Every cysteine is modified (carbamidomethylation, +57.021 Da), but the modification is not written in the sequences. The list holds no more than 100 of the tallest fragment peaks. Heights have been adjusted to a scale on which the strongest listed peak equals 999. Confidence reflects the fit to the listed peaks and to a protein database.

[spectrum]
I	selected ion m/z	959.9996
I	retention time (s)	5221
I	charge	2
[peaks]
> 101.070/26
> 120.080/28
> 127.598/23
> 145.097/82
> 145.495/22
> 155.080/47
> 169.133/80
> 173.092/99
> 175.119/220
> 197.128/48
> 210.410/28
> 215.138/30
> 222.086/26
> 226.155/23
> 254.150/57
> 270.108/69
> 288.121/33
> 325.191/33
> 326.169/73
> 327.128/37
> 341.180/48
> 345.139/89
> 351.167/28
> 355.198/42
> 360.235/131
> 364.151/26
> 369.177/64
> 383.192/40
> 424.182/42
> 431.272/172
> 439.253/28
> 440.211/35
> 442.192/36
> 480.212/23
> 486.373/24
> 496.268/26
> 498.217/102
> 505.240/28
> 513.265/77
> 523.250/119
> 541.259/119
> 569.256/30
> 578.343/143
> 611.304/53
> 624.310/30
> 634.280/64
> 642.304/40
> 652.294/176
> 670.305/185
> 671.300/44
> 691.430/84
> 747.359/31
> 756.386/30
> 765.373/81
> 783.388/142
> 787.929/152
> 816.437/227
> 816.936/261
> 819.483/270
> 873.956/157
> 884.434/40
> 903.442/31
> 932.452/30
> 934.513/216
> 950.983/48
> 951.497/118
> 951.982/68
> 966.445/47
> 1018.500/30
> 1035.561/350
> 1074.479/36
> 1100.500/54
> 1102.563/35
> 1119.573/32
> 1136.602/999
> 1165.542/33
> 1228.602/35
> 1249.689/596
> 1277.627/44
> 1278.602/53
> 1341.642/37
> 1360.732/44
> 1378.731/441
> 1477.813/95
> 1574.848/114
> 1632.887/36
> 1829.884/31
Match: TADGPVEITTDQLFAGKR 0.99
Modified residues: none
Theoretical neutral mass: 1917.9796 Da
Precursor mass error: +2.6 ppm
Intensity explained: 83%
Backbone bonds with an ion: 15 of 17
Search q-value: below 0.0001
Residues whose order the peaks leave open: T1-A2, G16-K17
Ions assigned:
1136.602 y10
1249.689 y11
1378.731 y12
1035.561 y9
819.483 y7
816.936 y15++ isotope
816.437 y15++
175.119 y1
934.513 y8
670.305 b7
652.294 b7-H2O
431.272 y4
873.956 y16++
787.929 y14++
578.343 y5
783.388 b8
360.235 y3
523.250 b6-H2O
541.259 b6
1574.848 y14
173.092 b2
1477.813 y13
345.139 b4
691.430 y6
145.097 a2
765.373 b8-H2O
169.133 int. PV-CO
513.265 a6
326.169 int. PVE
270.108 b3-H2O
369.177 int. DGPV
254.150 int. GPV
1100.500 b11
197.128 int. PV
950.983 p-H2O++
155.080 b2-H2O
1360.732 y12-H2O
424.182 b5-H2O
884.434 b9
383.192 int. GPVE
642.304 a7
1341.642 b13
327.128 b4-H2O
442.192 b5
288.121 b3
1119.573 y10-NH3
215.138 int. IT
439.253 int. PVEI
120.080 imm. F
101.070 imm. Q

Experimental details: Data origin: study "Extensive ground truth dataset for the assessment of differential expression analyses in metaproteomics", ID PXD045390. Cleaved with trypsin. The mass spectrometer used was Orbitrap Exploris 480, with HCD as the fragmentation method.